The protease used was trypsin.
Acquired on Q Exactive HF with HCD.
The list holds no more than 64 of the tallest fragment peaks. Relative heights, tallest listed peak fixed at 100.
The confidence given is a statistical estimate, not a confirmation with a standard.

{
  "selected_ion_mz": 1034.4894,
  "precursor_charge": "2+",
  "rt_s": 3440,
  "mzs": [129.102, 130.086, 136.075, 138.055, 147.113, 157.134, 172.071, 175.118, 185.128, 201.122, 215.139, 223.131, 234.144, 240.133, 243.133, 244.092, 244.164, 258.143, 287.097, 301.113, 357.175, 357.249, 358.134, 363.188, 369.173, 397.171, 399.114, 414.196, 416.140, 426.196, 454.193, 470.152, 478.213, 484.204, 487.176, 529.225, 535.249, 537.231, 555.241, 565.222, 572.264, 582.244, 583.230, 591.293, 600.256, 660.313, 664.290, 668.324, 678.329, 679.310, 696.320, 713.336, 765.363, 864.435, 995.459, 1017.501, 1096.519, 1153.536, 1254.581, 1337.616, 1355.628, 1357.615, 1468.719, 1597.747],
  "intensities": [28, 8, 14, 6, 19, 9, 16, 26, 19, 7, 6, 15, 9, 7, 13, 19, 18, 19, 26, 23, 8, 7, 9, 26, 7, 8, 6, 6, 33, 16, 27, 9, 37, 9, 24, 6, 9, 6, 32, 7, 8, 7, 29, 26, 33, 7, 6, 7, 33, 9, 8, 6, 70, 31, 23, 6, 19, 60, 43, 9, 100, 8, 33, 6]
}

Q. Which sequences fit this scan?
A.
- IADGNEITTGTMVSSIDSEK, 99%

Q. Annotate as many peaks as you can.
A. 129.102 is y1-H2O | 130.086 is y1-NH3 | 147.113 is y1 | 157.134 is a2 | 172.071 is GN internal | 185.128 is b2 | 201.122 is SI internal | 215.139 is IT internal | 243.133 is EI internal | 244.092 is NE internal | 258.143 is y2-H2O | 287.097 is DGN internal | 301.113 is GNE internal | 357.175 is b4 | 358.134 is ADGN internal | 363.188 is y3 | 414.196 is GNEI internal | 416.140 is DGNE internal | 454.193 is b5-NH3 | 478.213 is y4 | 572.264 is a6 | 582.244 is b6-H2O | 583.230 is b6-NH3 | 591.293 is y5 | 600.256 is b6 | 660.313 is y6-H2O | 678.329 is y6 | 696.320 is b7-NH3 | 713.336 is b7 | 765.363 is y7 | 864.435 is y8 | 995.459 is y9 | 1096.519 is y10 | 1153.536 is y11 | 1254.581 is y12 | 1337.616 is y13-H2O | 1355.628 is y13 | 1468.719 is y14 | 1597.747 is y15

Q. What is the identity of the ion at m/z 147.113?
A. That's y1 at m/z 147.113, in other words the last residue (K), charge 1+.

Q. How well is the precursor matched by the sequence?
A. Theory gives m/z 1034.4912; the error is then -1.7 ppm.

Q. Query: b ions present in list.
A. b2, b4, b6 and b7.

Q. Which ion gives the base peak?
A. What appears at m/z 1355.628 is y13, namely the last 13 residues (TTGTMVSSIDSEK), charge 1+.